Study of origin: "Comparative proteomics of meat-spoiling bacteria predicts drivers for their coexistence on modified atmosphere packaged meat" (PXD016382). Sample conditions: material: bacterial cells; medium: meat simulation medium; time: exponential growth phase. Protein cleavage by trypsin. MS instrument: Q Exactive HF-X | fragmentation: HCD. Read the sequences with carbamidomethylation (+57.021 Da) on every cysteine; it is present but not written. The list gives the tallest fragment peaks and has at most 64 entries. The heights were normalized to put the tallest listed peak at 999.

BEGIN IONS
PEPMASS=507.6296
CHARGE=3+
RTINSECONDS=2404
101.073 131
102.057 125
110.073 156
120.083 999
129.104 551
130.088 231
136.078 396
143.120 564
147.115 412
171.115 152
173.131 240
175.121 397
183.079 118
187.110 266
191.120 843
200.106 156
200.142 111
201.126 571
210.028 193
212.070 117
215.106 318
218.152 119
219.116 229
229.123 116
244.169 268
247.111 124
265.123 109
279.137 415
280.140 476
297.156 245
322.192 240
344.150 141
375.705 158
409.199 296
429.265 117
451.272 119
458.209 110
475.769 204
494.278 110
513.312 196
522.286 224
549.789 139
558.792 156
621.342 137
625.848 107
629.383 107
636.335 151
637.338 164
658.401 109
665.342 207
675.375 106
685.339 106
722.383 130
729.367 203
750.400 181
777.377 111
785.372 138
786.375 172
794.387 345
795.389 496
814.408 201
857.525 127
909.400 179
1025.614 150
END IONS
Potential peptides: {"DRHIVEIQQALAK": "99%"}
Mods: none; Elemental formula: C66H113N21O20; Explained intensity: 24%; Bond coverage: 6 of 12; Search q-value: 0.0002; Protein: PH domain-containing protein (RAK27_10645, A0AAW9K052); Species: Carnobacterium maltaromaticum; Neutral mass: 1519.867 Da
Fragment annotation: {"101.07": "immonium Q", "102.06": "immonium E", "110.07": "immonium H", "129.10": "y1-H2O+", "130.09": "y1-NH3+", "147.12": "y1+", "200.14": "y2-H2O+", "201.13": "y2-NH3+", "218.15": "y2+", "375.71": "b6++", "409.20": "b3+", "513.31": "y5-NH3+", "522.29": "b4+", "658.40": "y6+", "750.40": "b6+"}